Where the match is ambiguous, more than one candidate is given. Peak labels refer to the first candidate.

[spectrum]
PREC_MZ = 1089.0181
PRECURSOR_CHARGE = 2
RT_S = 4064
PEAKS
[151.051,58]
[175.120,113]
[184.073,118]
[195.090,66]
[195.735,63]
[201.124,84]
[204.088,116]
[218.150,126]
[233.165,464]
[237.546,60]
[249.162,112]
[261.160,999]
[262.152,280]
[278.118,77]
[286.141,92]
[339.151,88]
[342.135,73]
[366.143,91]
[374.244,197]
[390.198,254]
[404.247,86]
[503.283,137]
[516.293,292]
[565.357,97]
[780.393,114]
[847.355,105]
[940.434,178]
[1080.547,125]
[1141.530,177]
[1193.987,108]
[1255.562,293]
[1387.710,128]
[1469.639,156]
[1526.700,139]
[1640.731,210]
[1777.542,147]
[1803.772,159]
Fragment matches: y2 at 218.150, y4 at 390.198, y5 at 503.283, y7 at 780.393, y8 at 940.434, y11 at 1255.562, y13 at 1469.639, y14 at 1526.700, y15 at 1640.731, y16 at 1803.772, b2 at 261.160, b3 at 374.244, y2-NH3 at 201.124, a2 at 233.165, LGD internal at 286.141
Possible identities:
  FLIYNGDVDTVC[Carbamidomethyl]NYLGDAK (prob. 99%)
Chemical formula: C97H145N23O32S | Monoisotopic mass: 2176.0147 Da | Matched intensity: 58% | Backbone bonds with an ion: 11 of 18 | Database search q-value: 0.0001

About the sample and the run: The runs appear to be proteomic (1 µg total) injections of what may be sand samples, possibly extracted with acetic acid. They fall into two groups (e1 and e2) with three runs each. Cleaved with trypsin. Fragmentation | HCD.